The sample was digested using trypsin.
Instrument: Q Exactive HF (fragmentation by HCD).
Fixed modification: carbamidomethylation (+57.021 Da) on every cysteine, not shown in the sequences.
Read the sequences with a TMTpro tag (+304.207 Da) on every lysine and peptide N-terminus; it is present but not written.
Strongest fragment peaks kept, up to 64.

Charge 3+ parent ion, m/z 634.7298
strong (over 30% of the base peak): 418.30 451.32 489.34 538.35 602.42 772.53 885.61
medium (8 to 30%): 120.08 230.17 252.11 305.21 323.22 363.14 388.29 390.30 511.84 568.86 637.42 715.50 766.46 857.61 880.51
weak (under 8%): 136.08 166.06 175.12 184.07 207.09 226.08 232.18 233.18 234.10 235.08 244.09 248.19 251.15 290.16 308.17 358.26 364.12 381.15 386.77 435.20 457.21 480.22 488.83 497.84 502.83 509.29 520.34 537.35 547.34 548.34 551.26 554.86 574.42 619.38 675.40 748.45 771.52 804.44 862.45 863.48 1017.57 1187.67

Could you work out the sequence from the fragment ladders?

The precursor appears at m/z 634.7298 with charge 3+; its neutral mass is 1901.168 Da.

y ladder, starting at 19.018 for water plus a proton, read from the C-terminus:
y1 451.32: +432.30 = K(+304.21)
y2 538.35: +87.03 = S
y3 637.42: +99.07 = V
y4 766.46: +129.04 = E
y5 880.51: +114.05 = N
y6 1017.57: +137.06 = H
y8 1187.67: +170.10 = a gap that may be A + V, or G + L/I (this step gives no order)
Remaining mass between the last y ion and MH+: 714.50 = an unresolved gap

b series read N-terminus first; origin at a proton (1.007):
b1 418.30: +417.29 = L/I with the terminal +304.21
b2 489.34: +71.04 = A
b3 602.42: +113.08 = L/I
b4 715.50: +113.08 = L/I
b5 772.53: +57.03 = G
b6 885.61: +113.08 = L/I

Calculated mass 1901.160 Da; matched peptide LAILGIHNEVSK. Caveat: nothing in these steps tells L from I.

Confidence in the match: 99%
What each peak is:
226.08	int NE-H2O
244.09	int NE
251.15	int IH
252.11	int HN
305.21	intact tag
308.17	int GIH
363.14	int HNE-H2O
381.15	int HNE
390.30	a_1
418.30	b_1
451.32	y_1
480.22	int HNEV
489.34	b_2
502.83	b_7-H2O 2+
509.29	y_6 2+
511.84	b_7 2+
520.34	y_2-H2O
538.35	y_2
568.86	b_8 2+
574.42	a_3
602.42	b_3
637.42	y_3
715.50	b_4
748.45	y_4-H2O
766.46	y_4
772.53	b_5
857.61	a_6
863.48	y_5-NH3
880.51	y_5
885.61	b_6
1017.57	y_6
1187.67	y_8